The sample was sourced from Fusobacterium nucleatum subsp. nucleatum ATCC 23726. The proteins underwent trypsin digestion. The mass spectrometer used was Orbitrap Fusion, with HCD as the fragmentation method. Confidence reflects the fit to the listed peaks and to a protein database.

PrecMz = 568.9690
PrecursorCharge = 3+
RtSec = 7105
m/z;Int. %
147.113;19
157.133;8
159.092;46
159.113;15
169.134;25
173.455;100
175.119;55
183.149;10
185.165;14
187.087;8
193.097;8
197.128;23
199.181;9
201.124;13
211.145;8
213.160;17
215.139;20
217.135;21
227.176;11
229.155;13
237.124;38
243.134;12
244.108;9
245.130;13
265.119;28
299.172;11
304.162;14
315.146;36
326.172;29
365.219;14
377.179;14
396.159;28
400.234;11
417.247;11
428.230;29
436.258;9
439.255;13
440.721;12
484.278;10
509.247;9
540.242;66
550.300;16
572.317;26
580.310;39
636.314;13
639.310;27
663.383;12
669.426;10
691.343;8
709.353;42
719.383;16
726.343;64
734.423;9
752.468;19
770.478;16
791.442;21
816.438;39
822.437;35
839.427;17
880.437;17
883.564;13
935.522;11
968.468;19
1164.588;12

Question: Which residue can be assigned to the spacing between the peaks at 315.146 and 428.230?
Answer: Gap 113.084: leucine or isoleucine (L/I), residue mass 113.084.

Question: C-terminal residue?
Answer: R, that is, arginine.

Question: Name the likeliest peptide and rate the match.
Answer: AGWIIPVEISVYSDR, near certain, 99%

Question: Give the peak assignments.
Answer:
159.092,W immonium
175.119,y1
315.146,b3
326.172,int(PVE)
377.179,y3
400.234,a4
428.230,b4
439.255,int(IPVE)
540.242,y4
639.310,y5
726.343,y6
839.427,y7
968.468,y8
1164.588,y10
Probably co-isolated: KLGVTGLTLIEYLER/3 at m/z 569.00, with y2 304.162, y3 417.247, y4 580.310, b7 669.426, y5 709.353, b8 770.478, y6 822.437, b9 883.564, y7 935.522